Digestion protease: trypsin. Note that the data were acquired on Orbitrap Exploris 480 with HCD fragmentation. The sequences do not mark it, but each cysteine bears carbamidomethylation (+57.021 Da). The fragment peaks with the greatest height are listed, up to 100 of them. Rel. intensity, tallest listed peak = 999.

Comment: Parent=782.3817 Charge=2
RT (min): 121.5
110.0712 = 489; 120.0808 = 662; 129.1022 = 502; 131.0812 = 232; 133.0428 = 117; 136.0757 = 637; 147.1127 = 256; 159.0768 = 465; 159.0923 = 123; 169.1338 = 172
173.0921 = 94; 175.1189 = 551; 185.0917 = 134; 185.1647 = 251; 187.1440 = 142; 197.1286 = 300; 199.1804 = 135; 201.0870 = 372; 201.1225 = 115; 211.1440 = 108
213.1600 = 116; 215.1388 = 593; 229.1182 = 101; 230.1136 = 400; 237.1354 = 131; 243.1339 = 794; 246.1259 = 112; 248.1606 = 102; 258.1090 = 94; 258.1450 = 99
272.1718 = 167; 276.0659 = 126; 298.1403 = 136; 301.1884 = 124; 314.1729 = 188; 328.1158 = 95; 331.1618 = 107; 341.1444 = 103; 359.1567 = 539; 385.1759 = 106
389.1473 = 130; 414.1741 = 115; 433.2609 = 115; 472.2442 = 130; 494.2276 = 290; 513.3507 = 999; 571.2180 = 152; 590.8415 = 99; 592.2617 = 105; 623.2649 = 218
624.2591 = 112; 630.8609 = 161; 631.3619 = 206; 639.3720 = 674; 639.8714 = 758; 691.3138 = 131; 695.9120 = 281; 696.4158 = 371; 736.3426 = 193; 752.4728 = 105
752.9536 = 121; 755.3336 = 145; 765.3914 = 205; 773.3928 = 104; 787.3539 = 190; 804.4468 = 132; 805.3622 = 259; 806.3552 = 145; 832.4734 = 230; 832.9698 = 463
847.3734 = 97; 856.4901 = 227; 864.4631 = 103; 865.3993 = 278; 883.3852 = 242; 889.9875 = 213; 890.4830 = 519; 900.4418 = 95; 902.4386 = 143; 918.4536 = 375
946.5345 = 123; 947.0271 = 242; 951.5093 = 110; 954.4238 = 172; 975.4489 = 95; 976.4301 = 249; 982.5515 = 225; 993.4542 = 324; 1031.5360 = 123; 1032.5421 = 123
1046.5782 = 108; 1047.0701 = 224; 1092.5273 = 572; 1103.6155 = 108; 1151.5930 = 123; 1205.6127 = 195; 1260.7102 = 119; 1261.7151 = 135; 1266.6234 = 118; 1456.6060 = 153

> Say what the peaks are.
  147.1127 y1 +K
  494.2276 y4 +SME
  623.2649 y5 +E
  865.3993 y7 +EI
  993.4542 y8 +Q
  1092.5273 y9 +V
  1205.6127 y10 +I
  159.0768 b2 +SA
  230.1136 b3 +A
  359.1567 b4 +E
  472.2442 b5 +I
  129.1022 y1-H2O
  258.1450 y2-H2O
  975.4489 y8-H2O
  976.4301 y8-NH3
  341.1444 b4-H2O
  131.0812 a2
  331.1618 a4
  314.1729 internal AEI

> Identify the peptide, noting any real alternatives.
SAAEIVQEIESMEK
Conf.: near certain